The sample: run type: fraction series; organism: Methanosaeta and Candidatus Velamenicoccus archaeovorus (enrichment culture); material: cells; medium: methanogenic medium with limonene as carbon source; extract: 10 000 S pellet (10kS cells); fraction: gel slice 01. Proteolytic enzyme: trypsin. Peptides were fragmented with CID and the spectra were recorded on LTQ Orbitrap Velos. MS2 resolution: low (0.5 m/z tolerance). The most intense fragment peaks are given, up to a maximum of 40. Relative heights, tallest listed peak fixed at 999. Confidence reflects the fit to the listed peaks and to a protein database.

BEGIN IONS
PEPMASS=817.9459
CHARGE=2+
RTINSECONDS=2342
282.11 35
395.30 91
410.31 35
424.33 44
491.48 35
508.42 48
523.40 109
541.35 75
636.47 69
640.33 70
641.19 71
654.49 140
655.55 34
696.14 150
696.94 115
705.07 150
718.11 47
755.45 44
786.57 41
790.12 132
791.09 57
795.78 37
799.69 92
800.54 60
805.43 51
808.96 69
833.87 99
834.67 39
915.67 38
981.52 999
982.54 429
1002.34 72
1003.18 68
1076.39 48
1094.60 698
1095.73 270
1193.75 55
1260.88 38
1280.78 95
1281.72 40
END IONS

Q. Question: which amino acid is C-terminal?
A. Residue: arginine (R).

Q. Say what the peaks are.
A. 981.52 (y8), 1094.60 (y9), 982.54 (y8 13C), 1095.73 (y9 13C), 696.14 (y12-H2O 2+), 705.07 (y12 2+), 654.49 (b6), 523.40 (b5-H2O), 1280.78 (y11), 541.35 (b5), 640.33 (y5), 636.47 (b6-H2O), 808.96 (parent-H2O 2+), 1193.75 (y10), 755.45 (y6), 424.33 (b4-H2O), 1281.72 (y11 13C), 1260.88 (b11), 491.48 (y8 2+), 655.55 (b6 13C)

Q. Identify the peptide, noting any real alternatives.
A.
1) LIQSVLPEDQHSLR (confidence 0.99)